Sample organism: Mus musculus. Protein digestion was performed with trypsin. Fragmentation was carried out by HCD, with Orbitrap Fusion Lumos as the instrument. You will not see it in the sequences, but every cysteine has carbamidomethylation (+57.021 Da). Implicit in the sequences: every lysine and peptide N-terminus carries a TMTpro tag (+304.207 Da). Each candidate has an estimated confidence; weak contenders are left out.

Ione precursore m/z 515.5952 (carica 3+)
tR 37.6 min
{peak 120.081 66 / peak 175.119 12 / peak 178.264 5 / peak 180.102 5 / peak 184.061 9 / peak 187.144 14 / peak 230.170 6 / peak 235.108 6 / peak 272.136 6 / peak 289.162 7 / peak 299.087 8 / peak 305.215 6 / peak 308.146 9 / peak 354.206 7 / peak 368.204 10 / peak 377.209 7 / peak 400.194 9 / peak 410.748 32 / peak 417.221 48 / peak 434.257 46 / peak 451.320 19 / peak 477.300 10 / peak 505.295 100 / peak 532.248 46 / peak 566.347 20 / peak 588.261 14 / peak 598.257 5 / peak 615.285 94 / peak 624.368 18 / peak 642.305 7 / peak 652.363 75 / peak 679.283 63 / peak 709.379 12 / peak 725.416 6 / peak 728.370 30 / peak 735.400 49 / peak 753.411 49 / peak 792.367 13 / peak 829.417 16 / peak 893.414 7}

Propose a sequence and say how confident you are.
{"EAFTIM(ox)DQNR": "confident"}

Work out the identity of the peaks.
y1+: 175.119
y2+: 289.162
y3+: 417.221
y4+: 532.248
y5+: 679.283
y6+: 792.367
y7+: 893.414
b1+: 434.257
b2+: 505.295
b3+: 652.363
b4+: 753.411
y2-NH3+: 272.136
y3-NH3+: 400.194
y5-CH4SO+: 615.285
y6-CH4SO+: 728.370
y7-CH4SO+: 829.417
b4-H2O+: 735.400
a2+: 477.300
a3+: 624.368
a4+: 725.416
imm F: 120.081
tag ion: 305.215

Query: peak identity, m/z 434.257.
Peak at m/z 434.257, assigned b1+: the first residue (E), charge 1+.

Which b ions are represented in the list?
b1, b2, b3 and b4.